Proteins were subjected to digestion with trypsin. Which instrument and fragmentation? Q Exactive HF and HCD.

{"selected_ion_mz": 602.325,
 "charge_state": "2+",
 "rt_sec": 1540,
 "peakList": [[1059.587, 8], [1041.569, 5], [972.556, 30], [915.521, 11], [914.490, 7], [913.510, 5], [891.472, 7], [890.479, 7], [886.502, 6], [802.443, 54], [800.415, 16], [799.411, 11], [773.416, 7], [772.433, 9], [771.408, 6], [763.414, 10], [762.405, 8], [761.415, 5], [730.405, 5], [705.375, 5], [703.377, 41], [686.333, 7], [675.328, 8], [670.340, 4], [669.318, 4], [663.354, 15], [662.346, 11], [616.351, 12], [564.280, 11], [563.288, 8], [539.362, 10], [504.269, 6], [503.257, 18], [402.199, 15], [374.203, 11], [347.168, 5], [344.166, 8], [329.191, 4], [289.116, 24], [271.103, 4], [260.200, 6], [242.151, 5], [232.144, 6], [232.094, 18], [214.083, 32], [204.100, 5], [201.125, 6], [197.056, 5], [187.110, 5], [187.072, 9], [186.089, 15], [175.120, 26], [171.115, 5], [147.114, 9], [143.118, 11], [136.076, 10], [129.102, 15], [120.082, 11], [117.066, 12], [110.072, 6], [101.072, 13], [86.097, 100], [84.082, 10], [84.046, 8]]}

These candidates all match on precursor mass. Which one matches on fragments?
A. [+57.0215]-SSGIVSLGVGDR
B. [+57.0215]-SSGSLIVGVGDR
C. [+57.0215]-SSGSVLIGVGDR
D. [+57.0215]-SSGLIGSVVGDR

A. In terms of matched b and y ions, the counts are 13 for A, 9 for B, 10 for C and 10 for D.

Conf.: strong
What each peak is: [(86.097, "imm. L/I"), (117.066, "a1"), (143.118, "int(GI-CO)"), (171.115, "int(GI)"), (175.120, "y1"), (187.110, "int(VS)"), (201.125, "int(SL)"), (204.100, "a2"), (214.083, "b2-H2O"), (232.094, "b2"), (271.103, "b3-H2O"), (289.116, "b3"), (347.168, "y3"), (374.203, "a4"), (402.199, "b4"), (503.257, "y5"), (616.351, "y6"), (703.377, "y7"), (802.443, "y8"), (886.502, "a10"), (914.490, "b10"), (915.521, "y9"), (972.556, "y10"), (1041.569, "y11-H2O"), (1059.587, "y11")]